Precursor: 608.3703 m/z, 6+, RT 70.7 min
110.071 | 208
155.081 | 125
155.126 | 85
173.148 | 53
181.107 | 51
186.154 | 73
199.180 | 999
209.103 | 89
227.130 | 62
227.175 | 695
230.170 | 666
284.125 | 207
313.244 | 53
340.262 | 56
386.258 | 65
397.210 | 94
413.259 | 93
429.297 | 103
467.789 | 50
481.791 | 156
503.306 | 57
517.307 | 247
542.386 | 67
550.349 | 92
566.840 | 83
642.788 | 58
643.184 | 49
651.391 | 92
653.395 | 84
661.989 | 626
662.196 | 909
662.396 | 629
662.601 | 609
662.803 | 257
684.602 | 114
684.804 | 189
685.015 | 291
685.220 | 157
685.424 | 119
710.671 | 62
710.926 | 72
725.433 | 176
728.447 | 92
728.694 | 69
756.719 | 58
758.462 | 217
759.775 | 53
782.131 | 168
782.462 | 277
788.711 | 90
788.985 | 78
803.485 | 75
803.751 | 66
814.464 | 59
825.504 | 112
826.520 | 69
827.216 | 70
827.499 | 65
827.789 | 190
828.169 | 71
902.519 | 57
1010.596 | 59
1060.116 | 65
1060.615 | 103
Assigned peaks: y3 = 550.349, y4 = 651.391, y5 = 814.464, y12 3+ = 653.395, y14 3+ = 725.433, y15 3+ = 758.462, y16 3+ = 782.131, b2 = 227.175, b3 = 340.262, b20 3+ = 825.504, a2 = 199.180, int. PGE = 284.125, int. LPGE = 397.210, immonium H = 110.071, tag ion = 230.170, y16 3+ 13C = 782.462
Best candidate: LLLPGELAK(tmt)HAVSEGTK(tmt)AVTK(tmt)YTSSK(tmt) (0.65); or anything else (0.35)

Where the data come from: The study covers Homo sapiens and Rattus norvegicus. Digestion was done with Arg-C. MS2 spectra: HCD, acquired on Orbitrap Fusion Lumos.